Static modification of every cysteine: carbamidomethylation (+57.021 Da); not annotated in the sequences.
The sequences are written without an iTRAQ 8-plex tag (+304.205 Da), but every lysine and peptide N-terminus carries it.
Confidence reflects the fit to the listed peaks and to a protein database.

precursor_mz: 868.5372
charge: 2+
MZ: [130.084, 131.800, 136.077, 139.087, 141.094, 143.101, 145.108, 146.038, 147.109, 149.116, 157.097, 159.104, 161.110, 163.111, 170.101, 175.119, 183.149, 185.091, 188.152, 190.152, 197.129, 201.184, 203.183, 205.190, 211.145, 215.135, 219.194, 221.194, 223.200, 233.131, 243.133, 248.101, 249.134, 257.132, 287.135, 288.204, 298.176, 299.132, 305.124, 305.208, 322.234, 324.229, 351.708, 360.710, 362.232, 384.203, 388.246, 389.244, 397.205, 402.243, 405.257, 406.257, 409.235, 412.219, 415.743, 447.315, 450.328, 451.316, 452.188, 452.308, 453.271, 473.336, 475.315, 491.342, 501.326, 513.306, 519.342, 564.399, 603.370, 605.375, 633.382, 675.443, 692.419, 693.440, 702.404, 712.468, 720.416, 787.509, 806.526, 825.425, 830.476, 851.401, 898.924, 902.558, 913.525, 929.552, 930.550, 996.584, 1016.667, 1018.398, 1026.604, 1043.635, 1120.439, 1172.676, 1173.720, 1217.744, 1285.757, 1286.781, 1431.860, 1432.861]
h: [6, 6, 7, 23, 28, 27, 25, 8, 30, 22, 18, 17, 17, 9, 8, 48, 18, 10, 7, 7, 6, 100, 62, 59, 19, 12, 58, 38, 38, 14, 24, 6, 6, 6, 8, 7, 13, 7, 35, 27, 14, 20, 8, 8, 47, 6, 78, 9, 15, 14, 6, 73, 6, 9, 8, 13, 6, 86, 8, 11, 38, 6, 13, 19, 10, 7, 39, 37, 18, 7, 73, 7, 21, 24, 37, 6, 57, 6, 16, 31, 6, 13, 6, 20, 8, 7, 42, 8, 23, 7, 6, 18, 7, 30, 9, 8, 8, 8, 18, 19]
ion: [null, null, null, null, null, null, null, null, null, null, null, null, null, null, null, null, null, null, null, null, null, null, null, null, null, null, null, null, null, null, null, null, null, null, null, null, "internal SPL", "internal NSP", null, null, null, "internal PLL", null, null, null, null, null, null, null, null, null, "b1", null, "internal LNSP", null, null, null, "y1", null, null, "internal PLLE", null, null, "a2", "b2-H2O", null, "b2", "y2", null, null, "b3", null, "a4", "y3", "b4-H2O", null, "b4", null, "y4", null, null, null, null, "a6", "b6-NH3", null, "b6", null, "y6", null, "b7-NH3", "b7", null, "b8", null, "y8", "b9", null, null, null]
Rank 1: TLNSPLLEIK, 0.99
Formula: C65[13C]14H138N18[15N]2O22 | Calculated mass: 1735.0705 Da | Mass error: -6.1 ppm | Matched intensity: 36% | From protein: Iron-sulfur cluster formation ABC transporter ATP-binding subunit (sufC, A0A6B9XU34) | Protein's organism: Phaeodactylum tricornutum | Precursor neutral mass: 1735.060 Da | Residues the ladder does not order: P5-L6

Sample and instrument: organism=Phaeodactylum tricornutum. The sample: material: cells. Protein digestion was performed with trypsin. Mass spectrometer used: LTQ Orbitrap Velos.